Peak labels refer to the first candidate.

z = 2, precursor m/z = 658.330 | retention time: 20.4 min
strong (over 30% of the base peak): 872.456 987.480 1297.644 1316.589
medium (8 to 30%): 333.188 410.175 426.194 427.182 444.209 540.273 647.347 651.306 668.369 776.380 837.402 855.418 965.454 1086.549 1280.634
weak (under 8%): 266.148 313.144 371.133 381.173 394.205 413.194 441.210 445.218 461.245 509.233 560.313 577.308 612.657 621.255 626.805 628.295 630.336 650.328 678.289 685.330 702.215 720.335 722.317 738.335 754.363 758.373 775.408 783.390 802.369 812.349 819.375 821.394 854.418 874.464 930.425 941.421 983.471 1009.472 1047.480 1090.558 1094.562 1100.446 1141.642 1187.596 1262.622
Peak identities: {"333.188": "y2 +KW", "461.245": "y3 +Q", "560.313": "y4 +V", "647.347": "y5 +S", "775.408": "y6 +Q", "872.456": "y7 +P", "987.480": "y8 +D", "1086.549": "y9 +V", "1187.596": "y10 +T", "444.209": "b4", "855.418": "b8", "983.471": "b9 +Q", "758.373": "y6-17", "426.194": "b4-18", "427.182": "b4-17", "651.306": "b6-18", "738.335": "b7-18", "837.402": "b8-18", "965.454": "b9-18", "313.144": "int. PQS", "413.194": "int. TVDP", "540.273": "int. PQSVQ", "668.369": "int. PQSVQK", "445.218": "b4 isotope"}
Proposed peptide: QTVDPQSVQKW (firm, 99%)
Modifications: none
Chemical formula: C58H90N16O19
Matched intensity: 57%
Cleavages seen: 9 of 10
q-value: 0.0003
Source protein: Mediator of RNA polymerase II transcription subunit 13 (MED13, Q9UHV7)
Position in protein: 335-345
Organism: Homo sapiens
Precursor neutral mass: 1314.645 Da
Order taken from the database: K10-W11

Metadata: This sample is of Homo sapiens origin. Proteolytic digestion was not part of the sample preparation. Instrument | Bruker Daltonics timsTOF series.